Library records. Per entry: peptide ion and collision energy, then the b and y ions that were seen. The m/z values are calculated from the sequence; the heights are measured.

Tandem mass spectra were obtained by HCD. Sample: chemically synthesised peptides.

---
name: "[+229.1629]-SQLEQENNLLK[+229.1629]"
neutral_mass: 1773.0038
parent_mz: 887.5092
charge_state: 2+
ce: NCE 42
peak_mz: [317.202,376.276,445.261,489.360,558.345,602.444,687.387,716.487,815.446,830.530,944.489,1058.532,1172.574]
intensity: [629,999,799,350,450,110,519,100,310,110,230,80,160]
assignment: ["b1","y1","b2","y2","b3","y3","b4","y4","b5","y5","b6","b7","b8"]

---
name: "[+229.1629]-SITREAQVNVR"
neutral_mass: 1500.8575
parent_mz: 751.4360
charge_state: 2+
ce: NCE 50
peak_mz: [175.119,274.187,317.202,388.230,430.286,444.261,487.299,508.290,531.334,686.394,815.437,887.515]
intensity: [999,140,629,70,380,50,120,90,220,150,100,110]
assignment: ["y1","y2","b1","y3","b2","b6 2+","y4","b7 2+","b3","y6","y7","b6"]

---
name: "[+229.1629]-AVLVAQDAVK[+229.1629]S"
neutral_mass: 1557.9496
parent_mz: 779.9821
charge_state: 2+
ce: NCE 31
peak_mz: [301.207,400.276,463.308,513.360,562.376,612.428,633.413,683.465,727.461,748.440,811.524,876.499,926.551,947.536,997.588,1046.604,1096.656,1159.688,1258.757]
intensity: [689,989,519,999,160,839,749,350,959,260,150,210,360,529,110,300,130,270,130]
assignment: ["b1","b2","y2","b3","y3","b4","y4","b5","b10 2+","y5","b6","y6","b7","y7","b8","y8","b9","y9","y10"]

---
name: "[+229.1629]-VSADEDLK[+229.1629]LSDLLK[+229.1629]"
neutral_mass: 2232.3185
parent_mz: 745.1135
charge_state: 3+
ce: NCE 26
peak_mz: [329.239,376.276,602.335,602.444,658.877,694.468,715.419,751.982,758.935,804.503,816.448,846.404,872.990,929.532,953.051]
intensity: [77,154,230,307,154,999,154,77,77,77,845,461,77,154,230]
assignment: ["b1","y1","b4","y3","b8 2+","y8 2+","b9 2+","y9 2+","b10 2+","y5","b11 2+","b6","b12 2+","b13 2+","y13 2+"]

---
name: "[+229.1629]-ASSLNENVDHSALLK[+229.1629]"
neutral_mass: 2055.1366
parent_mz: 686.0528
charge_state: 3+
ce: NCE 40
peak_mz: [301.207,376.276,388.239,449.290,475.271,489.360,588.355,602.444,613.359,648.823,673.481,692.339,702.398,727.857,760.513,784.399,831.441,897.572,945.484,1012.599,1044.552,1159.579]
intensity: [260,999,210,60,609,759,569,500,10,160,609,110,659,40,769,20,569,150,539,110,160,509]
assignment: ["b1","y1","b2","y6 2+","b3","y2","b4","y3","y9 2+","b10 2+","y4","b11 2+","b5","b12 2+","y5","b13 2+","b6","y6","b7","y7","b8","b9"]

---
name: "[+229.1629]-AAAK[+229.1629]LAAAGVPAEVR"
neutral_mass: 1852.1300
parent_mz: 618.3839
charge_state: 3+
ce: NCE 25
peak_mz: [175.119,274.187,301.207,372.244,400.773,457.315,492.834,528.352,563.871,571.320,592.382,641.916,725.961,727.410,741.454,790.482,798.447,840.016,869.484,940.521]
intensity: [190,999,70,40,110,140,310,260,230,140,290,779,60,110,40,539,80,50,130,80]
assignment: ["y1","y2","b1","b2","b4 2+","b5 2+","b6 2+","b7 2+","b8 2+","y5","b9 2+","b10 2+","b12 2+","y7","y13 2+","b13 2+","y8","b14 2+","y9","y10"]

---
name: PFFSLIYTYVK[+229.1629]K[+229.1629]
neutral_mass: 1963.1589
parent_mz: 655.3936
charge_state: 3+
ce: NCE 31
peak_mz: [245.128,367.270,376.276,392.197,416.805,479.229,498.336,548.860,592.313,630.392,686.934,705.397,733.534,743.476,786.992,832.602,860.526,868.460,934.060,995.665,1096.713,1259.776]
intensity: [410,50,110,140,80,100,150,330,110,999,729,50,40,250,529,30,669,20,180,40,40,60]
assignment: ["b2","y2 2+","y1","b3","y3 2+","b4","y4 2+","y5 2+","b5","y6 2+","y7 2+","b6","y2","y8 2+","y9 2+","y3","y10 2+","b7","y11 2+","y4","y5","y6"]

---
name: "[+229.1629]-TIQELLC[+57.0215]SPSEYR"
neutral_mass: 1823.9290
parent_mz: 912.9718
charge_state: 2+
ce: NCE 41
peak_mz: [175.119,331.218,338.182,444.302,554.257,572.361,651.310,691.324,701.403,738.342,814.487,898.372,927.571,1011.456,1087.602,1124.541,1174.634,1253.583,1381.642,1494.726]
intensity: [639,999,769,460,40,460,280,10,999,140,539,140,220,120,60,160,20,70,80,60]
assignment: ["y1","b1","y2","b2","y4","b3","y5","y11 2+","b4","y6","b5","y7","b6","y8","b7","y9","b8","y10","y11","y12"]

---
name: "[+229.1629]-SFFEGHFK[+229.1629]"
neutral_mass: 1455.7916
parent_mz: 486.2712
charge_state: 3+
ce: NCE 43
peak_mz: [317.202,330.705,359.216,376.276,464.271,523.344,611.339,660.403,717.424,740.382,797.403,846.467]
intensity: [400,100,20,689,699,999,440,50,60,330,360,20]
assignment: ["b1","y3 2+","y4 2+","y1","b2","y2","b3","y3","y4","b4","b5","y5"]

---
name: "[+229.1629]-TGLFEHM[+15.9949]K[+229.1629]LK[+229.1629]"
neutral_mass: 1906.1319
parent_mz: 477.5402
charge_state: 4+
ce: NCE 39
peak_mz: [331.218,376.276,377.576,388.239,423.812,457.750,489.360,497.330,501.323,531.268,565.860,630.381,648.392,777.434]
intensity: [67,250,67,366,633,283,233,216,999,17,83,33,483,466]
assignment: ["b1","y1","y5 3+","b2","y3 2+","b6 2+","y2","y4 2+","b3","b7 2+","y5 2+","y6 2+","b4","b5"]

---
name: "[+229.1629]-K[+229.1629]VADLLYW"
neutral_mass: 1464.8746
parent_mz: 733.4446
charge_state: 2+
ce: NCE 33
peak_mz: [205.097,368.160,436.784,493.326,549.868,587.428,631.400,686.497,757.534,872.561,985.645,1098.729,1261.792]
intensity: [130,200,899,699,999,30,300,10,10,70,70,100,20]
assignment: ["y1","y2","b4 2+","b5 2+","b6 2+","b1","b7 2+","b2","b3","b4","b5","b6","b7"]

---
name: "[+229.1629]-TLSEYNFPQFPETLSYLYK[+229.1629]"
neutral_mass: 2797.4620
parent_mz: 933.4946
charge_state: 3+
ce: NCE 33
peak_mz: [331.218,376.276,444.302,531.334,539.339,652.423,660.377,671.876,745.411,815.486,823.440,857.966,902.518,937.483,1015.603,1084.551,1116.650,1245.693,1309.663,1342.746,1456.731,1489.814,1714.925]
intensity: [40,659,80,70,859,629,310,100,90,380,250,90,739,819,150,999,100,60,190,460,170,50,30]
assignment: ["b1","y1","b2","b3","y2","y3","b4","y9 2+","y10 2+","y4","b5","y12 2+","y5","b6","y6","b7","y7","y8","b9","y9","b10","y10","y12"]